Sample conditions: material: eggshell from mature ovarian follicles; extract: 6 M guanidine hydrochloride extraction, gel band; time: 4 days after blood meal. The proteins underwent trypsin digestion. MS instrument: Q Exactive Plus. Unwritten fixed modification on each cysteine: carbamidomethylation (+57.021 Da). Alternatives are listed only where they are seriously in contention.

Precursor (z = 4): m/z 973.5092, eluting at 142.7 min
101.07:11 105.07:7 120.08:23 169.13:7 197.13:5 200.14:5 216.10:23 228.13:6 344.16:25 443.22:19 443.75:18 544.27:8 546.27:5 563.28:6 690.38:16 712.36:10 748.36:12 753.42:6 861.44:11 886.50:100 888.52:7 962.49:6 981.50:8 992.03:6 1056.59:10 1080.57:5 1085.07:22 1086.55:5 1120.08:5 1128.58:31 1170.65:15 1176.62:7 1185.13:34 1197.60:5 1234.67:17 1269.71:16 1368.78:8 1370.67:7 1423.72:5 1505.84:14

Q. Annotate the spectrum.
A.
886.50 y8
1185.13 y22++
1128.58 y21++
344.16 b3
216.10 b2
120.08 imm(F)
1085.07 y20++
443.22 b4
443.75 y8++
1234.67 y23++
690.38 y6
1269.71 y12
1170.65 y11
1505.84 y14
748.36 b7
861.44 b8
101.07 imm(Q)
1056.59 y10
1368.78 y13
544.27 b5
169.13 internal PV-CO
1176.62 y22-NH3++
962.49 b9
992.03 y18++
228.13 internal QV
753.42 y14++
1423.72 b13
197.13 internal PV
1120.08 y21-NH3++
200.14 internal QV-CO

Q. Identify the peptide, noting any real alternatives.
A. SQQVTGFITFSNLVLSGEYNTVHVVNGIPVSEIVSR 99%

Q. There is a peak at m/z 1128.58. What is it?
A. m/z 1128.58 is due to y21++, that is, the last 21 residues (SGEYNTVHVVNGIPVSEIVSR), charge 2+.